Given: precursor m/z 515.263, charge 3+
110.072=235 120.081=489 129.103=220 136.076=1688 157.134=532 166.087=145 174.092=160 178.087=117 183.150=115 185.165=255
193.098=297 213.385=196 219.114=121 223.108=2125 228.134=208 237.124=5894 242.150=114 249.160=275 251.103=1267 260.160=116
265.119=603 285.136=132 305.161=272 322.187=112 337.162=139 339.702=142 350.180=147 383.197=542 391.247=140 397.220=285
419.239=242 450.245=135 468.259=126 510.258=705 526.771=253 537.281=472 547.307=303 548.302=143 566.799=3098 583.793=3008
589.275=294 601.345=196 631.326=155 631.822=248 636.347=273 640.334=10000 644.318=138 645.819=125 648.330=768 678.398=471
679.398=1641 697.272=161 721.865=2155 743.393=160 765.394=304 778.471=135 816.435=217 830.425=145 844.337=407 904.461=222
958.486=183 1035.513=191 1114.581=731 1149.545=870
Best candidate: TYINMREVSQRF - 0.99
Modified residues: none
Matched intensity: 62%
Bond coverage: 10 of 11
Source protein: Calpain-3 (CAPN3, P20807)
Position in protein: 536-547
Organism: Homo sapiens
Precursor neutral mass: 1542.767 Da
Residues whose order the peaks leave open: M5-R6
Annotation: 640.334: y10^2, 237.124: a2, 583.793: y9^2, 721.865: y11^2, 136.076: immonium Y, 1149.545: y9-NH3, 265.119: b2, 383.197: y6^2, 120.081: immonium F, 537.281: y4, 765.394: y6, 636.347: y5, 305.161: y2-NH3, 526.771: y8^2, 631.822: y10-NH3^2, 904.461: y7-NH3, 228.134: int(IN), 1035.513: y8-NH3, 631.326: y10-H2O^2, 166.087: y1, 450.245: y3, 322.187: y2

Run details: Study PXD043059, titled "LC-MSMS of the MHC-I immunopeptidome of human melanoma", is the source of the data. The biological source of the sample is Homo sapiens. Sample details: extract: MHC class I immunoprecipitated peptides. No protease step here; the peptides were measured undigested. Spectrometer: orbitrap.